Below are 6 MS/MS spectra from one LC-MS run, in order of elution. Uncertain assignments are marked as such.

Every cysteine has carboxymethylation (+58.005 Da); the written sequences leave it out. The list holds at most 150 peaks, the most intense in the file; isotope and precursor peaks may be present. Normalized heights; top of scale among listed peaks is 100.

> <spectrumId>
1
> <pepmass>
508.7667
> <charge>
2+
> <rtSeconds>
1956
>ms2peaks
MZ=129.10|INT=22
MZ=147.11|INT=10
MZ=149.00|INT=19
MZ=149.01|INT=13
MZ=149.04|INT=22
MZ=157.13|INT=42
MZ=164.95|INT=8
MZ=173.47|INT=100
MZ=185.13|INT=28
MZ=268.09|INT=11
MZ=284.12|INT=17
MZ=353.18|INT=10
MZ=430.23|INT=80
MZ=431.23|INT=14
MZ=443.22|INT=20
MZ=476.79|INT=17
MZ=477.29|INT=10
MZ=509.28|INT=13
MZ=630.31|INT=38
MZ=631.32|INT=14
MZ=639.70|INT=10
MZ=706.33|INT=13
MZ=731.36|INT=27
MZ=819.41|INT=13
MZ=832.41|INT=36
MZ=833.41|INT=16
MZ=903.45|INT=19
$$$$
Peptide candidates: {"IATTAEPADK": "99%"}
Explained intensity: 57%
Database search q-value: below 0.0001
Order not shown by the fragments: A5-E6, P7-D9
Assigned peaks: 129.10: y_1-H2O, 147.11: y_1, 157.13: a_2, 185.13: b_2, 284.12: internal PAD, 430.23: y_4, 443.22: y_9-H2O²⁺, 630.31: y_6, 631.32: y_6 isotope, 731.36: y_7, 832.41: y_8, 833.41: y_8 isotope, 903.45: y_9

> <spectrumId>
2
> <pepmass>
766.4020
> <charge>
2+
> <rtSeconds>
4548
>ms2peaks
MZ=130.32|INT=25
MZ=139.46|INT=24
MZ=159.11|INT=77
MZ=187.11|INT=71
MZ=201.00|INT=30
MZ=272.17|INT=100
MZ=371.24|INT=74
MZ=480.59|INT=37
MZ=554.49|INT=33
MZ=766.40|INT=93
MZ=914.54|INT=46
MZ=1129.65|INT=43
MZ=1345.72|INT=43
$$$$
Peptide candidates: {"SVESSQSETLIVPR": "90%"}
Explained intensity: 72%
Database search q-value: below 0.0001
Order not shown by the fragments: S1-V2, E3-Q6, S7-I11, P13-R14
Assigned peaks: 159.11: a_2, 187.11: b_2, 272.17: y_2, 371.24: y_3, 766.40: prec²⁺, 914.54: y_8, 1345.72: y_12

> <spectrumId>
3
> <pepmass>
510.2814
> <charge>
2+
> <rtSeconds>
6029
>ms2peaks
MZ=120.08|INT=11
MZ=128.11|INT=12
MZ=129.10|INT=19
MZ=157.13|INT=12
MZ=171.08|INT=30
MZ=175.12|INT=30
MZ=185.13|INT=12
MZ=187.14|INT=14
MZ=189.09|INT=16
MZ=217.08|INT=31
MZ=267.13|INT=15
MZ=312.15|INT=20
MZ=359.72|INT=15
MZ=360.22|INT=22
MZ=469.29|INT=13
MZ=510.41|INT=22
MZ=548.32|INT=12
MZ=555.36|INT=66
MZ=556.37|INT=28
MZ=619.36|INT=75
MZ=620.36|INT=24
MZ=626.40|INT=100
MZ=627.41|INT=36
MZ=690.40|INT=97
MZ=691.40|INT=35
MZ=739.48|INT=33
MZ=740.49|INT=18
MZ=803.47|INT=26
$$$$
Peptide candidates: no reliable match

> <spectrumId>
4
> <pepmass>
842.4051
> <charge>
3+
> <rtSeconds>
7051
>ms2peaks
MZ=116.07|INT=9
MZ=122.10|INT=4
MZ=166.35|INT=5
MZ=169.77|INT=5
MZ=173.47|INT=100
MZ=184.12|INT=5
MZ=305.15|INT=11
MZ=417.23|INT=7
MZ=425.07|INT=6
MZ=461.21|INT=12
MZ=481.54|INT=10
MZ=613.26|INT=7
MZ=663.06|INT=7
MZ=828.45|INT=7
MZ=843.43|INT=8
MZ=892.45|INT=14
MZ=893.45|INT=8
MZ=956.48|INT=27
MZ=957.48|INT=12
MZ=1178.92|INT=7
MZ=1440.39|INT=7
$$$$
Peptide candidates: no reliable match

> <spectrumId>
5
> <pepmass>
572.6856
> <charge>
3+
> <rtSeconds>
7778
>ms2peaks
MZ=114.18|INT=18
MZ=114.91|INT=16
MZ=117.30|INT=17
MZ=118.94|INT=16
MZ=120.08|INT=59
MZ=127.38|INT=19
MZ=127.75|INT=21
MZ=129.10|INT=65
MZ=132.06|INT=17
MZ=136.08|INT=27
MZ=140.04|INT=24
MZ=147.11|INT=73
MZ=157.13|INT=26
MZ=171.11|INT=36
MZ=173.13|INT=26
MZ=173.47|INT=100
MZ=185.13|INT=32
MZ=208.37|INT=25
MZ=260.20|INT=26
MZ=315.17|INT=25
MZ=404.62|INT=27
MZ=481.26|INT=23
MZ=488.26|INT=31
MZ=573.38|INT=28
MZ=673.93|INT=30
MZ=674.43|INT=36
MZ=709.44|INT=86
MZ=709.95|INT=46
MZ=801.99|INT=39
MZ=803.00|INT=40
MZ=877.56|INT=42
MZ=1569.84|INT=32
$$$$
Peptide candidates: {"LGQASLGVIKVISGFVK": "90%"}
Explained intensity: 45%
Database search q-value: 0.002
Order not shown by the fragments: S5-I9, K10-V16
Assigned peaks: 120.08: imm. F, 129.10: y_1-H2O, 147.11: y_1, 171.11: b_2, 673.93: y_13²⁺, 674.43: y_13²⁺ isotope, 709.44: y_14²⁺, 709.95: y_14²⁺ isotope, 801.99: y_16²⁺, 877.56: y_8

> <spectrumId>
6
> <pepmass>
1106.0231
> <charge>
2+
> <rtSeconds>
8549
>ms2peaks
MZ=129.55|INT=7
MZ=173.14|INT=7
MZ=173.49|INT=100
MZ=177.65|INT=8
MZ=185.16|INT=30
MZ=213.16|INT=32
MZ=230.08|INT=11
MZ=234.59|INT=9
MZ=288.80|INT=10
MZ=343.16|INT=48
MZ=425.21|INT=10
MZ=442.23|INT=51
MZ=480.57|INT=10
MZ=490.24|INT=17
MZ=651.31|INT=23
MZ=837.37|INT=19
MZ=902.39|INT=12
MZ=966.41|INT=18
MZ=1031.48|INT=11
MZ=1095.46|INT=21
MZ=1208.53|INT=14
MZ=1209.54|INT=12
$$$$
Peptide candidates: {"VINDLFSDVLEEGELDM[Oxidation]EK": "90%"}
Explained intensity: 60%
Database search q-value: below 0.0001
Order not shown by the fragments: V1-I2, N3-D4, L5-V9, G13-E14, L15-K19
Assigned peaks: 185.16: a_2, 213.16: b_2, 230.08: internal ND, 343.16: internal IND, 425.21: b_4-NH3, 442.23: b_4, 651.31: y_5, 837.37: y_7, 966.41: y_8, 1095.46: y_9, 1208.53: y_10, 1209.54: y_10 isotope

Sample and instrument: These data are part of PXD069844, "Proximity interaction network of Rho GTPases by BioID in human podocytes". The sample material stems from Homo sapiens. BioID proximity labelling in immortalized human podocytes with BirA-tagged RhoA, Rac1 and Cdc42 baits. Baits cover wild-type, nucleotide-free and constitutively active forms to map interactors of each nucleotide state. Conditions of this sample: material: immortalized podocytes, streptavidin pulldown. Proteins were proteolysed with trypsin. Acquisition was done on Orbitrap Fusion.